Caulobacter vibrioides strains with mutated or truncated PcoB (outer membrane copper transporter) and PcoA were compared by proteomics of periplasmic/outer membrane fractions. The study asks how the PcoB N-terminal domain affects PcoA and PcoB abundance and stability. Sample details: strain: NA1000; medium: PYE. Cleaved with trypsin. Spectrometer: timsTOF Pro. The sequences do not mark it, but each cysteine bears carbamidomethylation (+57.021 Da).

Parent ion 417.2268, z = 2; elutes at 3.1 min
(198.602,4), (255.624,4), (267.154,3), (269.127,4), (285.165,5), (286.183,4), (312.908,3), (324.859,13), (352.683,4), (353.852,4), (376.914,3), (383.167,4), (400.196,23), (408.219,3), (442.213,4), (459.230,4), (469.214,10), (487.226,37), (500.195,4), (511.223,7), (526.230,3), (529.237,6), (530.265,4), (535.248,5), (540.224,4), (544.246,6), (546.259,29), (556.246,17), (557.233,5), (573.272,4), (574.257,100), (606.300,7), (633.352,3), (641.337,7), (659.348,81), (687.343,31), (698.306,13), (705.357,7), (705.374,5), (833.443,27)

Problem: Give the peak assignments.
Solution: 606.300 = y6 | 285.165 = b3 | 400.196 = b4 | 487.226 = b5 | 574.257 = b6 | 687.343 = b7 | 267.154 = b3-H2O | 383.167 = b4-NH3 | 469.214 = b5-H2O | 556.246 = b6-H2O | 557.233 = b6-NH3 | 459.230 = a5 | 546.259 = a6 | 659.348 = a7 | 408.219 = prec-H2O++ | 833.443 = prec

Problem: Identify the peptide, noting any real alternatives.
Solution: ARGDSSLK - very strong, 99%

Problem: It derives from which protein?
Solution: Orotidine 5'-phosphate decarboxylase (pyrF, B8GXJ5), residues 101 to 108.